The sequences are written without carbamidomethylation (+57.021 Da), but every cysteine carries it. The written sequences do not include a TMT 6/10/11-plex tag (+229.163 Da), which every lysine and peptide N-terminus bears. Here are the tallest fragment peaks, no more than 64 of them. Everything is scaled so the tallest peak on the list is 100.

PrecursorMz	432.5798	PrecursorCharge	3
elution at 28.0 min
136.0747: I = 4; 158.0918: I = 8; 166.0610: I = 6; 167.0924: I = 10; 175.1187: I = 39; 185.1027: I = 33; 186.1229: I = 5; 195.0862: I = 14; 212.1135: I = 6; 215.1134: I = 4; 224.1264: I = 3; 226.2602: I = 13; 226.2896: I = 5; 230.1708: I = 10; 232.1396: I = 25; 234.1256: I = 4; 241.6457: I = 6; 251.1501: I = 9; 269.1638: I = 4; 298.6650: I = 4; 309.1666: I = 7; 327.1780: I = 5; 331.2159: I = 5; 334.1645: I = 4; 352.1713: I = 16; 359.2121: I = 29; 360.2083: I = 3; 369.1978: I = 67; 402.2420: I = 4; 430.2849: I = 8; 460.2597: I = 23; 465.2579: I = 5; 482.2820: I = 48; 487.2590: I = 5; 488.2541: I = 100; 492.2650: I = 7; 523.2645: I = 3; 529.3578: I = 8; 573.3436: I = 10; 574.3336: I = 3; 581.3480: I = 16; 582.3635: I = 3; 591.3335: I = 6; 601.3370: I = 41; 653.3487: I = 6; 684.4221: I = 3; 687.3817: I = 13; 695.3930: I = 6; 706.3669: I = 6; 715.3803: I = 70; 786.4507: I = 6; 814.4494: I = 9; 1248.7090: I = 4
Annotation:
* 158.0918 = y1-NH3
* 167.0924 = HG-CO internal
* 175.1187 = y1
* 185.1027 = y3 2+
* 195.0862 = HG internal
* 215.1134 = y2-NH3
* 230.1708 = intact tag
* 232.1396 = y2
* 241.6457 = y4 2+
* 251.1501 = LH internal
* 331.2159 = a1
* 352.1713 = y3-NH3
* 359.2121 = b1
* 369.1978 = y3
* 460.2597 = a2
* 465.2579 = y4-NH3
* 482.2820 = y4
* 488.2541 = b2
* 573.3436 = a3
* 581.3480 = y5
* 601.3370 = b3
* 687.3817 = a4
* 695.3930 = y6
* 715.3803 = b4
* 786.4507 = a5
* 814.4494 = b5
Best hit: EEINVLHGR
P(correct): 99%
Not ruled out: nothing close
Explained intensity: 82%
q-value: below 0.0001
Species: Homo sapiens
Neutral mass: 1294.718 Da
Residues the ladder does not order: none

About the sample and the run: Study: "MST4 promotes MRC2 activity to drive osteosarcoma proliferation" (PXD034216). The sample was obtained from Homo sapiens. Conditions of this sample: strain: SaOS-2; material: osteosarcoma cells; tmt mix: MST4 overexpression and empty vector control, three replicates each. The digesting enzyme was trypsin. Precursors were fragmented using HCD; instrument: Orbitrap Fusion.